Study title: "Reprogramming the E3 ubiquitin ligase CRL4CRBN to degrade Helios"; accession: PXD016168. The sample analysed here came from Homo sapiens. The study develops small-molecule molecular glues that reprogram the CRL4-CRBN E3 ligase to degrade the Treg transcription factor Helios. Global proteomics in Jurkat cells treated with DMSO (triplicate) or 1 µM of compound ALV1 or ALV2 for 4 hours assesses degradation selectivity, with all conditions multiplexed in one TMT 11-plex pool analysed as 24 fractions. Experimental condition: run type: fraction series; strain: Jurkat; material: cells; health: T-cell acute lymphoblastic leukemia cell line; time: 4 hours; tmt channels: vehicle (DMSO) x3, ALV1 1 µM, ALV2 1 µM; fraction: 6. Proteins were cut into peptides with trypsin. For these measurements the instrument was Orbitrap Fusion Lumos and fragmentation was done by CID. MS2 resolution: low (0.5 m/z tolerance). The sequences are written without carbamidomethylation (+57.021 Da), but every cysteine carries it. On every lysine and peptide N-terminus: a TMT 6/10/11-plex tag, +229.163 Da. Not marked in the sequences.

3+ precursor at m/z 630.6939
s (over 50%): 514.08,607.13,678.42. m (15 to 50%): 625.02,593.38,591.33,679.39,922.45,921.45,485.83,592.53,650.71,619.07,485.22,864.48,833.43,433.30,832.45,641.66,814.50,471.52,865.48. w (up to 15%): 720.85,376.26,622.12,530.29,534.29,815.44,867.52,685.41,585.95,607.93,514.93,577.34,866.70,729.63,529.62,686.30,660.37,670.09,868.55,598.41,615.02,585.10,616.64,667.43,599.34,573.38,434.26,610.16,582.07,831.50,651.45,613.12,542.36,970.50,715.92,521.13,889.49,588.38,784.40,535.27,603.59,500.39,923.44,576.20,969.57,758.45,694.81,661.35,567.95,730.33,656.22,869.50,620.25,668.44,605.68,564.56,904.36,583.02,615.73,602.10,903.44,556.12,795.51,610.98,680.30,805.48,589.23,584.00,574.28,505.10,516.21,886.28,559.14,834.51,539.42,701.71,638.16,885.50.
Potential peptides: {"ALALSFHGWSGTGK": "99%"}
Mods: only the fixed ones; Elemental formula: C82[13C]8H138N20[15N]2O22; Calculated monoisotopic mass: 1889.0565 Da; Precursor error: +1.8 ppm; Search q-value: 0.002; From protein: Torsin-3A (TOR3A, Q9H497); Stretches of unproven order: A1-L4
Peak identities: 376.26 [y1+] | 433.30 [y2+] | 434.26 [y2+ isotope] | 485.22 [b3+ or b7++] | 514.08 [b8++] | 529.62 [y8++] | 534.29 [y3+] | 535.27 [y3+ isotope] | 591.33 [y4+] | 598.41 [b4+] | 607.13 [b9++] | 625.02 [p-H2O+++] | 660.37 [y5-H2O+] | 667.43 [b5-H2O+] | 668.44 [b5-H2O+ isotope] | 678.42 [y5+] | 685.41 [b5+] | 729.63 [b12++] | 814.50 [b6-H2O+] | 832.45 [b6+] | 864.48 [y6+] | 921.45 [y7+] | 969.57 [b7+]